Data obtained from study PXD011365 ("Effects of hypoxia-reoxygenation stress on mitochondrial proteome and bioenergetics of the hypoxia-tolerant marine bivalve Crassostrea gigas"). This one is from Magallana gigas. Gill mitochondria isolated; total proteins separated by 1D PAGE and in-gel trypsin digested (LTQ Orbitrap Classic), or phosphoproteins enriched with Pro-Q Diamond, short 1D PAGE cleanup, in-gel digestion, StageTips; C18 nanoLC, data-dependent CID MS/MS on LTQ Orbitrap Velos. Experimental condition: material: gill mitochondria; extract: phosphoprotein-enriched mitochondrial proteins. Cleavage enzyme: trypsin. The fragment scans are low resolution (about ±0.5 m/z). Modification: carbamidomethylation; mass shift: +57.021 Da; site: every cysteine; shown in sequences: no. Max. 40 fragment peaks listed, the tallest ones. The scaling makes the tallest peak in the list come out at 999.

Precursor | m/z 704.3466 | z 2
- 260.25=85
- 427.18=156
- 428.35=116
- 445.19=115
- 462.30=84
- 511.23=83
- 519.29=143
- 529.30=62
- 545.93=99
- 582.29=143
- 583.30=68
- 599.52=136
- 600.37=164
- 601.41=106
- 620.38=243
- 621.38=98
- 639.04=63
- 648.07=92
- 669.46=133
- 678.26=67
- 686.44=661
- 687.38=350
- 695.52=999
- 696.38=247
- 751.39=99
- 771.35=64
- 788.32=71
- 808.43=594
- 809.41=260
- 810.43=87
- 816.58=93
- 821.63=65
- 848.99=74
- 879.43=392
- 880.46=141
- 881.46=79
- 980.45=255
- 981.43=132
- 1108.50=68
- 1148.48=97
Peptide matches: {"LGEQTAGMTGSDLK": "90%"}
Calculated monoisotopic mass: 1406.6711 Da
Precursor mass error: +5.3 ppm
Bond coverage: 10 of 13
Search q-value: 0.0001
Neutral mass: 1406.679 Da
Stretches of unproven order: G2-E3, S11-D12, L13-K14
Annotated peaks: [(260.25, "y2"), (445.19, "y4-NH3"), (462.30, "y4"), (511.23, "b5-H2O"), (519.29, "y5"), (529.30, "b5"), (545.93, "y11-H2O 2+"), (582.29, "b6-H2O"), (600.37, "b6"), (620.38, "y6"), (621.38, "y6 M+1"), (639.04, "y13-H2O 2+"), (648.07, "y13 2+"), (695.52, "precursor-H2O 2+"), (751.39, "y7"), (771.35, "b8-NH3"), (788.32, "b8"), (808.43, "y8"), (809.41, "y8 M+1"), (879.43, "y9"), (880.46, "y9 M+1"), (980.45, "y10"), (981.43, "y10 M+1"), (1108.50, "y11"), (1148.48, "b12")]